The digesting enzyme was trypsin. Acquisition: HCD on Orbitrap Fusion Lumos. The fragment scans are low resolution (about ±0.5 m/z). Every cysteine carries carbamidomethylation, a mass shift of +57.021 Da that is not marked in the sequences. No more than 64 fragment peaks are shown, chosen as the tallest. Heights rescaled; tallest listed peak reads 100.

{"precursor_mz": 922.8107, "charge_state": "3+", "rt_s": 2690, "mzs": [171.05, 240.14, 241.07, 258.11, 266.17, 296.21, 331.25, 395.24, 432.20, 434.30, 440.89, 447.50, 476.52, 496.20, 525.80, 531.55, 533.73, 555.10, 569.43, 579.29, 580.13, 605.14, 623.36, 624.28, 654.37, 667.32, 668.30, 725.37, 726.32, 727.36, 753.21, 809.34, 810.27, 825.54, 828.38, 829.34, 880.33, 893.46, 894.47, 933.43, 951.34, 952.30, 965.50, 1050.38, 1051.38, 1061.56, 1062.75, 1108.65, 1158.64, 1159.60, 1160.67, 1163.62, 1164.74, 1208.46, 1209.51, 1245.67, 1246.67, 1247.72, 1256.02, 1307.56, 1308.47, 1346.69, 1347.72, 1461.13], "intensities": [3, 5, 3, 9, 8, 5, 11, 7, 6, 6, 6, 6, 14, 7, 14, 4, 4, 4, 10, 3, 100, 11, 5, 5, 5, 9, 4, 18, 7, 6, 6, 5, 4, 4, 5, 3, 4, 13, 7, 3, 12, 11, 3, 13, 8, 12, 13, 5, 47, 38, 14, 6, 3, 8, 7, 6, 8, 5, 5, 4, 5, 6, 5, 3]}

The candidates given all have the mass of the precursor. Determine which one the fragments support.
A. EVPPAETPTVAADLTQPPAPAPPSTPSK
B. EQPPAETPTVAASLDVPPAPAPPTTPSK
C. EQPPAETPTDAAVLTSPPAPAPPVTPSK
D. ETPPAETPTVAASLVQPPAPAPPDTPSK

Candidate C. Matched b and y ions per candidate: 7 for A, 9 for B, 18 for C and 4 for D.

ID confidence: firm
Annotated peaks: y12++ at 580.13, y12 at 1158.64, y12 M+1 at 1159.60, y7 at 725.37, b9++ at 476.52, y9 at 893.46, b9 at 951.34, y11 at 1061.56, y3 at 331.25, b11++ at 569.43, b2 at 258.11, y5++ at 266.17, b12 at 1208.46, y7 M+1 at 726.32, y9 M+1 at 894.47, b12 M+1 at 1209.51, y4 at 432.20, y13 at 1245.67, y14 at 1346.69, b7 at 753.21, y14 M+1 at 1347.72, a6 at 624.28, y13++ at 623.36, b2-H2O at 240.14, b13 at 1307.56, b9-H2O at 933.43